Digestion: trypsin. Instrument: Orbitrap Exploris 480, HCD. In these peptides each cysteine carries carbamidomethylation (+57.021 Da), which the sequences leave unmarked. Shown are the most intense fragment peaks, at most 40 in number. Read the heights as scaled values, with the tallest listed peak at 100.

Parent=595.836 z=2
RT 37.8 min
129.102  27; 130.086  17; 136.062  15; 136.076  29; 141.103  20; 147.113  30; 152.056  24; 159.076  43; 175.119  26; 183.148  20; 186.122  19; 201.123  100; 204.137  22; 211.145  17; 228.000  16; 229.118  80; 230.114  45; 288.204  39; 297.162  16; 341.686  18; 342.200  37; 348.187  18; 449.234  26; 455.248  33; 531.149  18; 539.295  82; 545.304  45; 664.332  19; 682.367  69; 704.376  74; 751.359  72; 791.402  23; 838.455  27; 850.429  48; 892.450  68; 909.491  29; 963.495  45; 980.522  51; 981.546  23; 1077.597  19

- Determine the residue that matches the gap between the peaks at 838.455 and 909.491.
  Between the peaks lies a gap of 71.036, matching alanine (A), for which the residue mass is 71.037.

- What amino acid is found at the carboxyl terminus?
  Arginine, written R.

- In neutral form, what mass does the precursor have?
  Using (m/z − 1.00728) × 2, the mass is 1189.657 Da.

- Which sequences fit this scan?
  LPAAGVHGAELR
Estimated confidence: almost certain

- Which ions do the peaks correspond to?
  175.119 [y1]; 288.204 [y2]; 545.304 [y5]; 682.367 [y6]; 341.686 [y6++]; 838.455 [y8]; 909.491 [y9]; 455.248 [y9++]; 980.522 [y10]; 539.295 [y11++]; 211.145 [b2]; 963.495 [y10-NH3]; 183.148 [a2]
Probably mixed in: DLLVSSQTGSGK (2+, m/z 596.31): 147.113 [y1]; 204.137 [y2]; 229.118 [b2]; 342.200 [b3]; 348.187 [y4]; 449.234 [y5]; 664.332 [y7]; 751.359 [y8]; 850.429 [y9]